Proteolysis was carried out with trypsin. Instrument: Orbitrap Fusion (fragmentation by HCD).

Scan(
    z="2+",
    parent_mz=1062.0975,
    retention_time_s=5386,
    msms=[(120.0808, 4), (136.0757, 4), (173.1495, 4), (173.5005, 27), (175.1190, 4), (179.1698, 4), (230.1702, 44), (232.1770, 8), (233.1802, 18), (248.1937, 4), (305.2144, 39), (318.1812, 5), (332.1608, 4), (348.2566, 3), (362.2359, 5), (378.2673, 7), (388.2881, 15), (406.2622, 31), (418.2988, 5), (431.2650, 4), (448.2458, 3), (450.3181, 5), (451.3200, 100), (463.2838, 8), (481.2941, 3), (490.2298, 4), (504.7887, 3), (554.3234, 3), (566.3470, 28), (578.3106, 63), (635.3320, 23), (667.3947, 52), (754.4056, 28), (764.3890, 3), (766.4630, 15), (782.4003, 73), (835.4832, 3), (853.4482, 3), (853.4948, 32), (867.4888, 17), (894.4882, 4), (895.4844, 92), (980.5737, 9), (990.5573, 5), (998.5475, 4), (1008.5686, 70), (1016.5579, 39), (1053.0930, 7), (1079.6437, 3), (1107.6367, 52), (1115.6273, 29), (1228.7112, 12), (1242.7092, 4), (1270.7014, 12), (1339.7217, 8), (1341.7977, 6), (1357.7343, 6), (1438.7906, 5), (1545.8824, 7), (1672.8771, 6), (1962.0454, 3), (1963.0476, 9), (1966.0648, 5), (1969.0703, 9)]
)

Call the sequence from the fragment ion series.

The 2+ precursor ion, m/z 1062.0975, has neutral mass 2122.180 Da.

Starting from water plus a proton (19.018), the y series reads from the C-terminus:
y1 451.3200: +432.3022 = K(+304.21)
y2 566.3470: +115.0270 = D
y3 667.3947: +101.0477 = T
y4 766.4630: +99.0683 = V
y5 853.4948: +87.0318 = S
y6 1016.5579: +163.0631 = Y
y7 1115.6273: +99.0694 = V
y8 1228.7112: +113.0839 = L/I
y9 1341.7977: +113.0865 = L/I
y11 1545.8824: +204.0847 = a gap consistent with F + G
Intact peptide (MH+) less the final y ion: 577.31 = a gap consistent with C(+57.02) + L/I, or S + W, after taking off the terminal +304.21

b ladder as read from the N-terminus, with a proton (1.007) as the base:
b1 406.2622: +405.2549 = T with the terminal +304.21
b2 463.2838: +57.0216 = G
b3 578.3106: +115.0268 = D
b4 635.3320: +57.0214 = G
b5 782.4003: +147.0683 = F
b6 895.4844: +113.0841 = L/I
b7 1008.5686: +113.0842 = L/I
b8 1107.6367: +99.0681 = V
b9 1270.7014: +163.0647 = Y
b10 1357.7343: +87.0329 = S
b 1672.8771: +315.1428 = an unresolved gap
Delta mass, final b ion to full peptide (MH+ minus water): 432.30 = K(+304.21)

[TMTpro]-TGDGFLIVYSVTDK[TMTpro], calculated mass 2122.181 Da, is the peptide that was matched. The ladders do not distinguish L from I.

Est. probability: 0.99
Ions assigned: 120.08 = Imm-F; 136.08 = Imm-Y; 305.21 = tag ion; 318.18 = internal-GFL; 378.27 = a1; 406.26 = b1; 431.27 = internal-GFLI; 451.32 = y1; 463.28 = b2; 566.35 = y2; 578.31 = b3; 635.33 = b4; 667.39 = y3; 754.41 = a5; 764.39 = b5-H2O; 766.46 = y4; 782.40 = b5; 835.48 = y5-H2O; 853.49 = y5; 867.49 = a6; 895.48 = b6; 980.57 = a7; 990.56 = b7-H2O; 998.55 = y6-H2O; 1008.57 = b7; 1016.56 = y6; 1053.09 = precursor-H2O++; 1079.64 = a8; 1107.64 = b8; 1115.63 = y7; 1228.71 = y8; 1242.71 = a9; 1270.70 = b9; 1339.72 = b10-H2O; 1341.80 = y9; 1357.73 = b10; 1438.79 = b11-H2O; 1545.88 = y11; 1672.88 = b13